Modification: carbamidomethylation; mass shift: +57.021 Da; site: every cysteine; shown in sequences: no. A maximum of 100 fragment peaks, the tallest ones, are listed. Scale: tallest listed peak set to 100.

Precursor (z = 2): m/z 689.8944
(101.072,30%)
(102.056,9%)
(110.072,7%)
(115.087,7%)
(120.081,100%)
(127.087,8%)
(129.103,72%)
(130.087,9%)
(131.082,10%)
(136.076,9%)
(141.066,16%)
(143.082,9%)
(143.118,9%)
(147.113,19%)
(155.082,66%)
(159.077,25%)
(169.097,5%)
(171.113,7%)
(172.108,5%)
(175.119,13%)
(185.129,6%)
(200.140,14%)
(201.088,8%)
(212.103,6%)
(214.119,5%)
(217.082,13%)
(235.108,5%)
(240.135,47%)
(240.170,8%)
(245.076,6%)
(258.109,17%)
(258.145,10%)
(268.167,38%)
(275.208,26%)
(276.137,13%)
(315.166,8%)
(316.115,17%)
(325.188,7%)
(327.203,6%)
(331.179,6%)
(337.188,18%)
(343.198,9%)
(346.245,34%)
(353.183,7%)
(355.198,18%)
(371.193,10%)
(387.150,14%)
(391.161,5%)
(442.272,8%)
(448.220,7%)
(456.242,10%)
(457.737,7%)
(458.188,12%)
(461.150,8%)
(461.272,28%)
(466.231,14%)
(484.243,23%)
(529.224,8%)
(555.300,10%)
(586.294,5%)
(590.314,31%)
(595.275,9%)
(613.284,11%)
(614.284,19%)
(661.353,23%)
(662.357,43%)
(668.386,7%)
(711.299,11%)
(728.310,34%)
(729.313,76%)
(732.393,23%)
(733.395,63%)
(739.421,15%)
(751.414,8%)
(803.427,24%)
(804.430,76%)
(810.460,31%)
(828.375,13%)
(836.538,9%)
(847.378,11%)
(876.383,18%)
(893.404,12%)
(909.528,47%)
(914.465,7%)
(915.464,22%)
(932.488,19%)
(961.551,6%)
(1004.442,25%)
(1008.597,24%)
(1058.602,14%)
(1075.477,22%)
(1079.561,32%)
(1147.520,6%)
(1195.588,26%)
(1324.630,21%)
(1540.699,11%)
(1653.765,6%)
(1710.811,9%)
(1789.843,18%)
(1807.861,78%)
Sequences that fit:
1) EAGLVVAAIHAATR	90%
PTMs: none | Theoretical neutral mass: 1377.7728 Da | Error: +1.0 ppm | Protein match: Methionine aminopeptidase (map-1, A0ABY3Z3L7) | Residues: 15-28 | Species: Streptomyces rimosus | Observed mass: 1377.774 Da
Marked peaks:
ion	m/z
y9	909.53
y8	810.46
y10	1008.60
b3	258.11
y7	739.42
y1	175.12
y5	555.30
b4	371.19
a4	343.20
a1	102.06
b2	201.09
y6	668.39
b4-H2O	353.18
immonium H	110.07
b10	961.55

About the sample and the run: Sample organism: Streptomyces rimosus subsp. rimosus. Conditions of this sample: material: cells. Enzymatic digestion was performed using trypsin. The spectra were recorded on Q Exactive HF. The software merged each recognised isotope cluster into one peak at charge 1.